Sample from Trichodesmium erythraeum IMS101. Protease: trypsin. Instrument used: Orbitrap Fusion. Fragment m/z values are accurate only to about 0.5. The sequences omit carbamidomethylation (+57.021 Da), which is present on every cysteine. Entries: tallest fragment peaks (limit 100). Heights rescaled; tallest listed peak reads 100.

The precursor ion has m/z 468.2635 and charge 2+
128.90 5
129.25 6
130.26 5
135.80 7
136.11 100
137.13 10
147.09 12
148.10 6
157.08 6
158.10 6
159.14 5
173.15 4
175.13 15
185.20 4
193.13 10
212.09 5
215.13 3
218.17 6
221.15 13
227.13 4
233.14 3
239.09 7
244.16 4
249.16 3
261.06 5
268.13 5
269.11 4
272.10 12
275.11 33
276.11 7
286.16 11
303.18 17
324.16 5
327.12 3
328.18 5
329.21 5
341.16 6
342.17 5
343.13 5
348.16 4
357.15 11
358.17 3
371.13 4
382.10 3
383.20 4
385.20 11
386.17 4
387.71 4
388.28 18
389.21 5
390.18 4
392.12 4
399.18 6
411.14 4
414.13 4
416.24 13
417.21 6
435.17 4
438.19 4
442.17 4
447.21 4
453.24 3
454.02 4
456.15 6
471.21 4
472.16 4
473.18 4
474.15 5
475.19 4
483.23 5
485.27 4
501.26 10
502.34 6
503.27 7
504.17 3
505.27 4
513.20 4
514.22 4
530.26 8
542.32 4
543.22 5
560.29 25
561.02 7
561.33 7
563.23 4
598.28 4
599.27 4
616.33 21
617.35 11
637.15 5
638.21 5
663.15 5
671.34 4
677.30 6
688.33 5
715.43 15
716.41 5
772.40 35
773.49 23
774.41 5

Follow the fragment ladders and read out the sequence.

The precursor is at m/z 468.2635, its charge is 2+, and its neutral mass is 934.512 Da.

y ions read from the C-terminal end; the starting point is water plus a proton (19.018):
y1 147.09: +128.07 = K/Q
y2 218.17: +71.08 = A
y3 275.11: +56.94 = G
y4 388.28: +113.17 = L/I
y5 501.26: +112.98 = L/I
y6 616.33: +115.07 = D
y7 715.43: +99.10 = V
y8 772.40: +56.97 = G
From the last y ion to the whole peptide (MH+): 163.12 = Y

b series, N-terminal end first, starting from the mass of a proton (1.007):
b2 221.15: +220.14 = perhaps G + Y (order unknown)
b4 435.17: +214.02 = perhaps D + V, or L/I + T (order unknown)

The matched sequence, YGVDLIGAK, has a theoretical mass of 934.512 Da. These steps cannot tell L from I or K from Q.

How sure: 99%
Peak assignments: 147.09: y1, 218.17: y2, 275.11: y3, 388.28: y4, 501.26: y5, 616.33: y6, 715.43: y7, 772.40: y8, 221.15: b2, 435.17: b4, 598.28: y6-H2O, 530.26: b5-H2O, 193.13: a2, 389.21: y4 isotope, 617.35: y6 isotope, 716.41: y7 isotope